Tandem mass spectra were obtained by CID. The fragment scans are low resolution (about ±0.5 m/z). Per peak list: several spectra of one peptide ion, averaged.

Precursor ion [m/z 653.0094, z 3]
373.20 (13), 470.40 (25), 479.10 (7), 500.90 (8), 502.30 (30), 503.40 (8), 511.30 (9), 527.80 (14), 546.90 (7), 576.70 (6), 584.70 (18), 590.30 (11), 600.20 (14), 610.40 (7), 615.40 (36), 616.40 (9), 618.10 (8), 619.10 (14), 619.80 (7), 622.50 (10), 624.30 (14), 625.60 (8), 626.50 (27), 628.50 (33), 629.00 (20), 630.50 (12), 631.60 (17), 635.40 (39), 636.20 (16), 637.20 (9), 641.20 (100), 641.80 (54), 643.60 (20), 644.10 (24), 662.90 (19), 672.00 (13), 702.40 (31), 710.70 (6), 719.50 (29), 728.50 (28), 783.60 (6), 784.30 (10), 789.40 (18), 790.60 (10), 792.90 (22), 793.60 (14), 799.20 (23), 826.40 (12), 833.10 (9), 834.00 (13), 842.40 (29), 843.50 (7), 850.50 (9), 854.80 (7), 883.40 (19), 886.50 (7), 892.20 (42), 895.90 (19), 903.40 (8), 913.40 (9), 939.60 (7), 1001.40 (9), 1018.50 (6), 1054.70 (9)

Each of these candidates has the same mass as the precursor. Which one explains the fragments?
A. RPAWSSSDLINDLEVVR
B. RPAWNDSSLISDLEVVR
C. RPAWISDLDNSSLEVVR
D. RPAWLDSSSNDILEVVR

Answer C: RPAWISDLDNSSLEVVR. Matching b and y ions: 12 for A, 10 for B, 21 for C and 15 for D.

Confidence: 0.99
Peaks accounted for: 373.20 -> y3, 502.30 -> y4, 615.40 -> y5, 702.40 -> y6, 789.40 -> y7, 903.40 -> y8, 1018.50 -> y9, 511.30 -> b4, 826.40 -> b7, 939.60 -> b8, 470.40 -> b8++, 1054.70 -> b9, 527.80 -> b9++, 584.70 -> b10++, 628.50 -> b11++, 672.00 -> b12++, 728.50 -> b13++, 792.90 -> b14++, 842.40 -> b15++, 892.20 -> b16++, 886.50 -> y8-NH3, 500.90 -> y9-H2O++, 624.30 -> b5 or y11++, 503.40 -> y4 isotope, 616.40 -> y5 isotope, 790.60 -> y7 isotope